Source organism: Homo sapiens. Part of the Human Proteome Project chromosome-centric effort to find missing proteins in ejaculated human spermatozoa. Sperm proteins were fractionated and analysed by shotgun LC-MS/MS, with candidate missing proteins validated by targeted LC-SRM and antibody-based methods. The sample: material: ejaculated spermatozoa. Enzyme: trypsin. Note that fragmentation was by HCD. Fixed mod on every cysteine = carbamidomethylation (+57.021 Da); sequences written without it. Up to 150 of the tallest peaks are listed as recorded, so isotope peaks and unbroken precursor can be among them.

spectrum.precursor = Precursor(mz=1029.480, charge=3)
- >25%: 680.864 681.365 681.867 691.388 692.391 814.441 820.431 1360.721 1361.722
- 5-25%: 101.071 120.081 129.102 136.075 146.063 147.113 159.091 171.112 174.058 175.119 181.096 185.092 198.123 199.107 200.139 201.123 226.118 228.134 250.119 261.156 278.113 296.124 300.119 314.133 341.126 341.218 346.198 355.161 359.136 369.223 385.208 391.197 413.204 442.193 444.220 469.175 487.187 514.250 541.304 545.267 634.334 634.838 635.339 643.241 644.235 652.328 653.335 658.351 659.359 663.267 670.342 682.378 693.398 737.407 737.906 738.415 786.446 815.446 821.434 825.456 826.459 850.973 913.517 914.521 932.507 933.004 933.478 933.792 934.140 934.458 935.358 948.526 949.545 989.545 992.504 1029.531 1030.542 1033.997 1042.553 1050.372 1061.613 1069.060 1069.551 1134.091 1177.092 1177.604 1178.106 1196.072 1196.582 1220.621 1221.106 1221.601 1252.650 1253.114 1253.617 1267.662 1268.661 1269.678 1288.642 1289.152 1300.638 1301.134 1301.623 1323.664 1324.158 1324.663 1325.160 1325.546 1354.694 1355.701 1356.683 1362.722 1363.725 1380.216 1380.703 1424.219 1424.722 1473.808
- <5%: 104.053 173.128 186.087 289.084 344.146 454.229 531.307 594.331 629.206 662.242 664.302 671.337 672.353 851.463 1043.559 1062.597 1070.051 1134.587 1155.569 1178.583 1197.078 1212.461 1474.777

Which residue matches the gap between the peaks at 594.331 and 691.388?
Gap of 97.057 observed, consistent with residue mass 97.053 for proline (P).

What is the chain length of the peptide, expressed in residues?
It contains 26 residues.

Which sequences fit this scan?
[+42.0106]-MDPTCSSECIYNLIPSDLKEPPQPPR
Confidence: confident, 99%

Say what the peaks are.
y6 = 691.39, y12^2 = 680.86, y12 = 1360.72, y12^2+i = 681.37, y12+i = 1361.72, y6+i = 692.39, y7 = 820.43, y12^2+2i = 681.87, y3 = 369.22, y13^2 = 737.41, y12+2i = 1362.72, int. NL-CO = 200.14, int. PQ = 226.12, y13^2+i = 737.91, int. NL = 228.13, int. PSDLKE = 670.34, y1 = 175.12, int. PSD = 300.12, int. PT = 199.11, Y immonium = 136.08, y9 = 1061.61, y16^2+i = 933.00, int. NLI = 341.22, y8 = 948.53, int. IPSD = 413.20, b1 = 174.06, int. PT-CO = 171.11, y16^2 = 932.51, int. YN = 278.11, int. IYN = 391.20, y20^2+i = 1177.60, y21^2 = 1220.62, y7+i = 821.43, y13 = 1473.81, int. PTC-H2O = 341.13, b4 = 487.19, int. DPT = 314.13, y22^2+i = 1301.13, Q immonium = 101.07, int. DPT-H2O = 296.12, y15^2 = 850.97, int. PS = 185.09, y20^2+2i = 1178.11, a1 = 146.06, y6+2i = 693.40, int. YN-CO = 250.12, y22^2 = 1300.64, y18^2 = 1069.06, y6^2 = 346.20, b4-H2O = 469.18, y20^2 = 1177.09, int. PQ-CO = 198.12, int. PT-H2O = 181.10, int. PTC = 359.14, y12+3i = 1363.73, b2 = 289.08, y9^2 = 531.31, y12-NH3^2 = 672.35, M immonium = 104.05, int. PTCSSE = 662.24, y5 = 594.33, b5-H2O = 629.21
Likely also present: IDDVAIVGHADNSCVWASRPGGLLAAISPQEVGVLTGPDR [z=4] - b3 = 344.15, y4 = 444.22, b5 = 514.25, y5 = 545.27, y6 = 658.35, y8 = 814.44, y9 = 913.52, y10 = 1042.55, y12 = 1267.66, y13 = 1354.69